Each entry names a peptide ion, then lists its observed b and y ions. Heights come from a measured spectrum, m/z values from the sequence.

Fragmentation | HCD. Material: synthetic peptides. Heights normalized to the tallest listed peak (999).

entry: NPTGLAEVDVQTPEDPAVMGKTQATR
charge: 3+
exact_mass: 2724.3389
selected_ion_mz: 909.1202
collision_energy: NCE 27
mass: [175.119, 212.103, 370.172, 483.256, 554.293, 576.310, 580.316, 683.336, 750.877, 761.426, 782.404, 801.401, 865.431, 892.467, 897.431, 914.965, 972.478, 996.500, 1022.012, 1086.534, 1122.052, 1159.625, 1178.594, 1207.105, 1225.597, 1225.606, 1500.748, 1601.795]
height: [65, 321, 134, 143, 160, 128, 695, 318, 999, 179, 196, 360, 390, 396, 370, 217, 907, 138, 404, 484, 803, 792, 155, 370, 269, 269, 668, 139]
annotation: ["y1", "b2", "b4", "b5", "b6", "y5", "y11++", "b7", "y14++", "y7", "b8", "y15++", "y16++", "y8", "b9", "y17++", "y18++", "b10", "y19++", "y20++", "y21++", "y11", "y22++", "y23++", "b24++", "b12", "y14", "y15"]

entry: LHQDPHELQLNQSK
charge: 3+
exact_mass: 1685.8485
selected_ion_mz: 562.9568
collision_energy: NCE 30
mass: [147.113, 234.145, 251.150, 362.203, 364.677, 379.209, 429.199, 476.246, 485.741, 494.236, 548.791, 549.770, 589.330, 597.317, 606.312, 654.831, 663.333, 718.860, 727.363, 728.347, 787.390, 830.473, 959.516]
height: [72, 66, 441, 34, 41, 52, 99, 79, 35, 677, 248, 70, 116, 999, 39, 20, 27, 112, 26, 23, 46, 122, 193]
annotation: ["y1", "y2", "b2", "y3", "b6++", "b3", "b7++", "y4", "b8++", "b4", "y9++", "b9++", "y5", "y10++", "b10++", "y11++", "b11++", "y12++", "b12++", "b6", "y13++", "y7", "y8"]

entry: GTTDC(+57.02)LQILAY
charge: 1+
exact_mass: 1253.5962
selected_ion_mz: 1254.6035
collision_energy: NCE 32
mass: [182.081, 253.118, 375.151, 535.182, 648.266, 776.324, 889.408]
height: [154, 124, 493, 475, 999, 734, 633]
annotation: ["y1", "y2", "b4", "b5", "b6", "b7", "b8"]

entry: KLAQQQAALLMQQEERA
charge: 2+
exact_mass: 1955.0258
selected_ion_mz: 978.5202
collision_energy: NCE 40
mass: [242.186, 246.156, 313.223, 375.199, 441.282, 504.241, 569.341, 632.300, 760.358, 768.436, 891.399, 952.557, 1004.483, 1065.641, 1117.567, 1188.604, 1259.641, 1387.700, 1515.758]
height: [291, 708, 382, 888, 142, 230, 88, 324, 437, 75, 761, 74, 800, 49, 801, 999, 777, 306, 100]
annotation: ["b2", "y2", "b3", "y3", "b4", "y4", "b5", "y5", "y6", "b7", "y7", "b9", "y8", "b10", "y9", "y10", "y11", "y12", "y13"]

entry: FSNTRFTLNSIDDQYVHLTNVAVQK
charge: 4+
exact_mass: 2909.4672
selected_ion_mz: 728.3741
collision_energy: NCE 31
mass: [147.113, 235.108, 275.171, 303.653, 349.151, 374.240, 427.711, 445.277, 484.253, 505.293, 541.275, 544.345, 554.827, 584.791, 606.299, 636.359, 641.333, 658.388, 700.388, 753.368, 756.360, 757.902, 759.436, 815.415, 854.416, 854.782, 871.957, 892.796, 915.473, 921.807, 922.128, 967.500, 972.495, 1009.579, 1081.542, 1108.647, 1168.575, 1271.711]
height: [172, 228, 264, 23, 16, 157, 62, 187, 45, 196, 78, 30, 56, 125, 103, 97, 29, 72, 178, 64, 26, 225, 206, 999, 282, 59, 288, 199, 269, 199, 324, 272, 198, 331, 125, 102, 144, 38]
annotation: ["y1", "b2", "y2", "b5++", "b3", "y3", "b7++", "y4", "b8++", "y9++", "b9++", "y5", "y10++", "b10++", "b5", "y11++", "b11++", "y6", "y12++", "b6", "b13++", "y13++", "y7", "y14++", "b7", "y22+++", "y15++", "y23+++", "y16++", "y24+++", "b24+++", "b8", "y17++", "y9", "b9", "y10", "b10", "y11"]

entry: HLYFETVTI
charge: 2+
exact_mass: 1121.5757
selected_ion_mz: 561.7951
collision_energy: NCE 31
mass: [132.102, 233.150, 251.150, 414.214, 496.248, 561.282, 690.325, 791.372, 872.440, 890.441, 991.488]
height: [342, 999, 441, 211, 87, 204, 332, 430, 260, 223, 46]
annotation: ["y1", "y2", "b2", "b3", "b8++", "b4", "b5", "b6", "y7", "b7", "b8"]

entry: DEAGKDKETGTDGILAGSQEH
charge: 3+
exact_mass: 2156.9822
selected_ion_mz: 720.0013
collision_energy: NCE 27
mass: [156.077, 245.077, 285.119, 316.114, 371.180, 373.135, 413.178, 500.210, 501.230, 557.231, 566.759, 616.257, 624.273, 628.269, 652.784, 709.326, 741.353, 744.352, 765.868, 771.873, 801.386, 829.387, 829.897, 854.437, 873.395, 873.413, 911.458, 921.945, 937.442, 957.464, 974.443, 1001.964, 1026.485, 1132.512, 1304.560, 1417.644]
height: [427, 440, 87, 147, 75, 28, 31, 98, 23, 763, 43, 46, 380, 947, 226, 553, 999, 37, 310, 37, 177, 87, 73, 74, 71, 71, 184, 88, 28, 99, 29, 87, 83, 33, 30, 36]
annotation: ["y1", "b2", "y2", "b3", "y7++", "b4", "y3", "y4", "b5", "y5", "b11++", "b6", "b12++", "y6", "b13++", "b14++", "y7", "b7", "b15++", "y15++", "b16++", "y16++", "b17++", "y8", "b8", "b18++", "y9", "y18++", "b19++", "y19++", "b9", "b20++", "y10", "b11", "b13", "b14"]

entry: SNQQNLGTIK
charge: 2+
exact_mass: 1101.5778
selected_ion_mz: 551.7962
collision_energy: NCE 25
mass: [147.113, 202.082, 260.197, 323.200, 330.141, 361.245, 387.229, 418.266, 451.259, 458.199, 508.280, 531.350, 572.242, 645.393, 685.326, 742.348, 773.452, 843.396, 901.510, 956.480, 1015.553]
height: [424, 780, 271, 3, 358, 216, 20, 910, 999, 129, 267, 314, 49, 660, 80, 15, 649, 20, 497, 16, 6]
annotation: ["y1", "b2", "y2", "y6++", "b3", "y3", "y7++", "y4", "y8++", "b4", "y9++", "y5", "b5", "y6", "b6", "b7", "y7", "b8", "y8", "b9", "y9"]

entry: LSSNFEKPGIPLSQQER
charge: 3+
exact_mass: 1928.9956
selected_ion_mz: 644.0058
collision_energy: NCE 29
mass: [175.119, 201.123, 304.162, 324.159, 402.198, 429.227, 432.220, 480.743, 537.285, 549.267, 560.279, 562.807, 585.811, 626.854, 647.311, 678.309, 691.375, 760.395, 764.910, 806.404, 821.931, 857.448, 865.447, 908.963, 960.479, 1027.553, 1073.563, 1124.606]
height: [71, 233, 26, 43, 23, 999, 38, 9, 13, 40, 79, 55, 28, 78, 427, 33, 69, 145, 92, 16, 65, 561, 300, 218, 41, 17, 131, 176]
annotation: ["y1", "b2", "y2", "y5++", "b4", "y7++", "y3", "b9++", "b10++", "b5", "y4", "y10++", "b11++", "y11++", "y5", "b6", "y12++", "y6", "y13++", "b7", "y14++", "y7", "y15++", "y16++", "b9", "y9", "b10", "y10"]

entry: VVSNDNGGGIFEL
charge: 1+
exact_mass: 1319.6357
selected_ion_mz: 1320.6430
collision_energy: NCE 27
mass: [199.144, 261.145, 286.176, 400.219, 408.213, 515.246, 521.297, 578.318, 629.289, 635.340, 686.310, 692.361, 743.332, 800.353, 806.404, 913.437, 921.431, 1035.474, 1060.506, 1122.506, 1189.548, 1221.575]
height: [46, 18, 31, 28, 158, 153, 28, 31, 252, 49, 222, 213, 193, 580, 244, 999, 92, 140, 410, 354, 463, 23]
annotation: ["b2", "y2", "b3", "b4", "y3", "b5", "y4", "y5", "b6", "y6", "b7", "y7", "b8", "b9", "y8", "b10", "y9", "y10", "b11", "y11", "b12", "y12"]

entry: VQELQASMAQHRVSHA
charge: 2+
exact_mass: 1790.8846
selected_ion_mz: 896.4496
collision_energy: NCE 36
mass: [227.114, 228.134, 314.146, 357.177, 470.261, 569.315, 706.374, 782.886, 834.433, 905.470, 1036.510, 1123.542, 1194.580, 1322.638, 1435.722, 1564.765, 1565.785]
height: [153, 999, 131, 736, 92, 225, 343, 95, 179, 270, 333, 602, 630, 547, 279, 204, 104]
annotation: ["y2", "b2", "y3", "b3", "b4", "y5", "y6", "y14++", "y7", "y8", "y9", "y10", "y11", "y12", "y13", "y14", "b14"]

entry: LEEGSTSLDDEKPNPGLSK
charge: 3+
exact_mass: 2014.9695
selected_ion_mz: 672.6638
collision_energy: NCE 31
mass: [147.113, 234.145, 243.134, 347.229, 356.703, 372.177, 404.250, 420.751, 429.198, 485.272, 501.303, 516.230, 542.785, 600.299, 615.346, 656.841, 700.357, 704.310, 712.399, 750.881, 794.397, 822.907, 840.494, 887.429, 951.950, 969.536, 1084.563, 1199.590, 1312.674, 1399.706, 1500.754]
height: [68, 234, 999, 40, 17, 83, 29, 22, 21, 36, 318, 8, 41, 112, 35, 119, 255, 11, 440, 196, 126, 406, 102, 653, 173, 88, 80, 151, 57, 49, 7]
annotation: ["y1", "y2", "b2", "y3", "y7++", "b3", "y4", "y8++", "b4", "y9++", "y5", "b5", "y10++", "y11++", "y6", "y12++", "y13++", "b7", "y7", "y14++", "y15++", "y16++", "y8", "y17++", "y18++", "y9", "y10", "y11", "y12", "y13", "y14"]